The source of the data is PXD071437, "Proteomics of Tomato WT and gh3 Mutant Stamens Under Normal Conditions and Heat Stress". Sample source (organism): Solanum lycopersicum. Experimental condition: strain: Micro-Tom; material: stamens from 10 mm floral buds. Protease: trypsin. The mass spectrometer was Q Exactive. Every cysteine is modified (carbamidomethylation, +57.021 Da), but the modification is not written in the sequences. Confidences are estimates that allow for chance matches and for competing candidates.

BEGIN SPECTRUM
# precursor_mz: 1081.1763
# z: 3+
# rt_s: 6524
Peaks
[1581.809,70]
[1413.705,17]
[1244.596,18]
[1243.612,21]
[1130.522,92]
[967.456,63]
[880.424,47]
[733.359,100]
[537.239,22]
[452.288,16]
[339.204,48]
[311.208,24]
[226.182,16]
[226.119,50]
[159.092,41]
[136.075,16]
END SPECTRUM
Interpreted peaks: 537.239 is y4 | 733.359 is y6 +PV | 880.424 is y7 +F | 967.456 is y8 +S | 1130.522 is y9 +Y | 1243.612 is y10 +I | 1413.705 is y12 +GL | 1581.809 is y14 +PA | 226.119 is PAG internal | 339.204 is GIPA internal | 452.288 is PAGLI internal | 136.075 is immonium Y | 159.092 is immonium W
Best match: GTWVSMGVYSDGSYGIPAGLIYSFPVTCEK
Chance of being right: 90%
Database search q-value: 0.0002 | Measured neutral mass: 3240.507 Da | Stretches of unproven order: G1-I16, P17-A18, G19-L20, P25-V26, T27-K30